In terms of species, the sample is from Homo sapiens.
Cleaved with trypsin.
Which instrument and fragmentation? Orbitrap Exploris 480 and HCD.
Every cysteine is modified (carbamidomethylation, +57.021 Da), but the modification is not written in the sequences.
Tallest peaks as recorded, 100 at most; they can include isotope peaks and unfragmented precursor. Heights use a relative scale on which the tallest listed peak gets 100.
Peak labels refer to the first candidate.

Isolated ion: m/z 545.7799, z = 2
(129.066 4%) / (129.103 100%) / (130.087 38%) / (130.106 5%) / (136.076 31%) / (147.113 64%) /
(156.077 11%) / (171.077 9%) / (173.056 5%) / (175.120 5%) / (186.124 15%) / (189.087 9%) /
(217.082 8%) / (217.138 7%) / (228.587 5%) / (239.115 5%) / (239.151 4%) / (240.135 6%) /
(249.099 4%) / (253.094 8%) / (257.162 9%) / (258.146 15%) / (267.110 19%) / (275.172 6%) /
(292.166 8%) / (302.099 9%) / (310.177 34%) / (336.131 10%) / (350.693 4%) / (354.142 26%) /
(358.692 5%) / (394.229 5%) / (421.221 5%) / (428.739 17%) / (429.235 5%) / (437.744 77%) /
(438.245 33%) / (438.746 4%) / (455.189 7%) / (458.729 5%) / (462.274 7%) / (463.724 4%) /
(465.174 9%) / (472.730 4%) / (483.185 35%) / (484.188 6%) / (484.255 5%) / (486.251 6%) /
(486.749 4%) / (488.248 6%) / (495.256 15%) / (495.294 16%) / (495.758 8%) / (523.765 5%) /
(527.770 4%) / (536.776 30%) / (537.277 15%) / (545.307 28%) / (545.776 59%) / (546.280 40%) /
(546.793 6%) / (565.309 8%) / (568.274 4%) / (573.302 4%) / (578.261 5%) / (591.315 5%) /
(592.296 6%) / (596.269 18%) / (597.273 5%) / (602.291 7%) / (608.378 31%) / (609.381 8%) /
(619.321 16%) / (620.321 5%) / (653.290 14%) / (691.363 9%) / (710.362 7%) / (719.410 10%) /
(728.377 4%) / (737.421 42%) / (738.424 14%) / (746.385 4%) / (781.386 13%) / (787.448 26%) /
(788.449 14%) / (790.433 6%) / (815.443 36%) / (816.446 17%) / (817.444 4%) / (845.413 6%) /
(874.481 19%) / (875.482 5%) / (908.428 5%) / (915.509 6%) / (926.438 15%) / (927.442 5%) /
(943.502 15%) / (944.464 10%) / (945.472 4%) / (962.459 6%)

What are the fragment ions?
129.10 -> y1-H2O | 130.09 -> y1-NH3 | 130.11 -> y1-H2O 13C | 136.08 -> immonium Y | 147.11 -> y1 | 186.12 -> int GK | 189.09 -> a2 | 217.08 -> b2 | 239.12 -> int HE-CO | 249.10 -> int HE-H2O | 253.09 -> int DH | 267.11 -> int HE | 292.17 -> y2-H2O | 310.18 -> y2 | 336.13 -> b3-H2O | 354.14 -> b3 | 428.74 -> y7-H2O^2 | 429.24 -> y7-NH3^2 | 437.74 -> y7^2 | 438.25 -> y7^2 13C | 438.75 -> y7^2 13C2 | 455.19 -> a4 | 462.27 -> int LGKY | 463.72 -> b8-H2O^2 | 465.17 -> b4-H2O | 472.73 -> b8^2 | 483.19 -> b4 | 484.19 -> b4 13C | 486.25 -> y8-H2O^2 | 486.75 -> y8-H2O^2 13C | 495.26 -> y8^2 | 495.29 -> y4 | 495.76 -> y8^2 13C | 536.78 -> parent-H2O^2 | 537.28 -> parent-H2O^2 13C | 568.27 -> a5 | 578.26 -> b5-H2O | 596.27 -> b5 | 597.27 -> b5 13C | 608.38 -> y5 | 609.38 -> y5 13C | 653.29 -> b6 | 719.41 -> y6-H2O | 737.42 -> y6 | 738.42 -> y6 13C | 781.39 -> b7 | 874.48 -> y7 | 875.48 -> y7 13C | 926.44 -> b8-H2O | 927.44 -> b8-H2O 13C

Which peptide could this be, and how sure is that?
  TDHELGKYK (confidence 99%)
Another precursor seems to contribute: YTRPTPVQK [z=2] - 275.17 -> y2 | 421.22 -> b3 | 619.32 -> b5 | 815.44 -> b7 | 943.50 -> b8